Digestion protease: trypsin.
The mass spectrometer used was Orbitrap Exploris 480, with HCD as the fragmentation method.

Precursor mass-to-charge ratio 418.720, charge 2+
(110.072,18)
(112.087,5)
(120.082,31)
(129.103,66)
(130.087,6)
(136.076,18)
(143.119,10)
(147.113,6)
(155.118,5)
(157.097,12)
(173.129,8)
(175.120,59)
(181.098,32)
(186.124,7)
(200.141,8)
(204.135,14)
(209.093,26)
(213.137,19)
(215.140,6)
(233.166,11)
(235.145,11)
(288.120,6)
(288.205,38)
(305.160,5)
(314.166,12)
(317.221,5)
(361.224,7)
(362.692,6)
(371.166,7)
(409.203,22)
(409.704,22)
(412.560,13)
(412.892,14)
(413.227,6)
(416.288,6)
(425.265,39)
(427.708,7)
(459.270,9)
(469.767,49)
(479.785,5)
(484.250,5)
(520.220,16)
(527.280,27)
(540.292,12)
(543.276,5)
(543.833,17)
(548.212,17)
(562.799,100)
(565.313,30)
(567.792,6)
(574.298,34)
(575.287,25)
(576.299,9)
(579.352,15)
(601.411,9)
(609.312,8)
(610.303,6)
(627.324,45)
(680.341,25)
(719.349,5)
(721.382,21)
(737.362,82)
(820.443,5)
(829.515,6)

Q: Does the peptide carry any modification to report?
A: No.

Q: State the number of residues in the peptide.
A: 8 residues in total.

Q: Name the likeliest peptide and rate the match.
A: VGDGFVSR, high

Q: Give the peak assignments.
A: 112.087 [imm R-NH3], 120.082 [imm F], 129.103 [a_2], 157.097 [b_2], 175.120 [y_1], 361.224 [y_3], 565.313 [y_5], 575.287 [b_6], 680.341 [y_6], 719.349 [y_7-H2O], 737.362 [y_7]
Further peaks fit a co-eluting peptide: VAKEDLGKVIGK (3+, m/z 419.59): 147.113 [y_1], 204.135 [y_2], 317.221 [y_3], 416.288 [y_4], 601.411 [y_6], 829.515 [y_8]